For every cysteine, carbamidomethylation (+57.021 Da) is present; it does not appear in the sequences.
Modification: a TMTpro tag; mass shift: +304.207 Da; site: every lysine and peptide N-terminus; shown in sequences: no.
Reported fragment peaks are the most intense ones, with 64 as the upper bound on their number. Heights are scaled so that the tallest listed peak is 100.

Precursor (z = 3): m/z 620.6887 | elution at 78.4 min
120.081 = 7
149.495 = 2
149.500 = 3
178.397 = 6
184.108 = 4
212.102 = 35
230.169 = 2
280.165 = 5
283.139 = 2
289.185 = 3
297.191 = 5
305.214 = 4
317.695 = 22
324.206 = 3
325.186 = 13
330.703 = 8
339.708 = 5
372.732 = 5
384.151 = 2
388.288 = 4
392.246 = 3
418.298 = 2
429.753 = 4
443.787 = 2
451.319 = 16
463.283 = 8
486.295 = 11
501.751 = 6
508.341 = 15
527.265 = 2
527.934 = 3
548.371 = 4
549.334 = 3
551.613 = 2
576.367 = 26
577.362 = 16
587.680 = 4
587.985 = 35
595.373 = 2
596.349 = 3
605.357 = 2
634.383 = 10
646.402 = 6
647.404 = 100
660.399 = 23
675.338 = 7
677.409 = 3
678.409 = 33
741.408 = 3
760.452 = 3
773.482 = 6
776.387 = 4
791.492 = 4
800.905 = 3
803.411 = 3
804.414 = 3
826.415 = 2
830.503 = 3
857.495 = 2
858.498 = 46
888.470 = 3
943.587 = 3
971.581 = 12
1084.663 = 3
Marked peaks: 451.319: y1 +K, 508.341: y2 +G, 675.338: y3 +S[Phospho], 776.387: y4 +T, 392.246: b1 +S, 463.283: b2 +A, 576.367: b3 +L, 647.404: b4 +A, 858.498: b6 +PN, 971.581: b7 +L, 1084.663: b8 +L, 577.362: y3-H3PO4, 289.185: y3-H3PO4++, 678.409: y4-H3PO4, 339.708: y4-H3PO4++, 791.492: y5-H3PO4, 548.371: a3, 830.503: a6, 943.587: a7, 184.108: int PN-CO, 212.102: int PN, 283.139: int APN, 325.186: int PNL, 305.214: tag ion
Rank 1: SALAPNLLTS[Phospho]GK, very high, 99%
Mods: phosphorylation on S10
Elemental formula: C67[13C]14H141N16[15N]4O26P
Theoretical neutral mass: 1859.0415 Da
Mass error: +1.5 ppm
Matched intensity: 62%
Backbone bonds with an ion: 10 of 11
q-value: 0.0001
Protein: DNA-directed RNA polymerase I subunit RPA34 (POLR1G, O15446)
Position in protein: 163-174
Protein's organism: Homo sapiens
Order not shown by the fragments: P5-N6

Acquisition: The sample under study is from Homo sapiens. The sample: extract: phosphopeptide enrichment (Fe-NTA). Proteins were proteolysed with trypsin. Spectra were acquired by HCD fragmentation; the instrument was Orbitrap Fusion Lumos.